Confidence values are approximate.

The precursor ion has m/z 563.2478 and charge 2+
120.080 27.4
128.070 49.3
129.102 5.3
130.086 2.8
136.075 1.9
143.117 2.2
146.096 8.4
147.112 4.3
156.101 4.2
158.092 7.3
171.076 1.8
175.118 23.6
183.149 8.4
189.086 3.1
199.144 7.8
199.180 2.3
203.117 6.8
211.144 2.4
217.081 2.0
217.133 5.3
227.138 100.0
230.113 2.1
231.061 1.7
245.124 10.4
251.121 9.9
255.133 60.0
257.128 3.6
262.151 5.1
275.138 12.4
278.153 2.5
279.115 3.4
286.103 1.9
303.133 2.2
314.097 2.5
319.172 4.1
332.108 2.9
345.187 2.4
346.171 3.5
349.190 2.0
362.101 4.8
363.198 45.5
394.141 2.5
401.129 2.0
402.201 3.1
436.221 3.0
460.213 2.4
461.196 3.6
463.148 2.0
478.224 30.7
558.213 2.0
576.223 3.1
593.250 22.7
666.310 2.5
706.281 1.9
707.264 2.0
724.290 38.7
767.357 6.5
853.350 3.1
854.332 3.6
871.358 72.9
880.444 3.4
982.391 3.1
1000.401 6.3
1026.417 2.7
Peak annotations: [(175.118, "y1 +R"), (262.151, "y2 +S"), (363.198, "y3 +T"), (478.224, "y4 +D"), (593.250, "y5 +D"), (724.290, "y6 +M"), (871.358, "y7 +F"), (1000.401, "y8 +E"), (255.133, "b2 +[Delta:H(2)C(2)]-VE"), (402.201, "b3 +F"), (158.092, "y1-NH3"), (245.124, "y2-NH3"), (345.187, "y3-H2O"), (346.171, "y3-NH3"), (460.213, "y4-H2O"), (461.196, "y4-NH3"), (576.223, "y5-NH3"), (706.281, "y6-H2O"), (707.264, "y6-NH3"), (853.350, "y7-H2O"), (854.332, "y7-NH3"), (982.391, "y8-H2O"), (227.138, "a2"), (171.076, "int TS-H2O"), (189.086, "int TS"), (217.081, "int DT"), (231.061, "int DD"), (251.121, "int FM-CO"), (279.115, "int FM"), (314.097, "int DDT-H2O"), (332.108, "int DDT"), (362.101, "int MDD"), (394.141, "int FMD"), (463.148, "int MDDT"), (120.080, "imm(F)")]
Putative peptide: [Delta:H(2)C(2)]-VEFMDDTSR, 0.85
Theoretical neutral mass: 1124.4808 Da | Mass error: +0.2 ppm | Bonds covered: 8 of 8 | Protein match: Small ribosomal subunit protein eS28 (RPS28, P62857) | Location: 32-40

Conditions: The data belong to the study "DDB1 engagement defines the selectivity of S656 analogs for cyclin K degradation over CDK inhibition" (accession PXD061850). Source organism: Homo sapiens. The sample: strain: OCI-AML5; material: cells. Protease used: trypsin. Data were collected with HCD fragmentation on Q Exactive HF.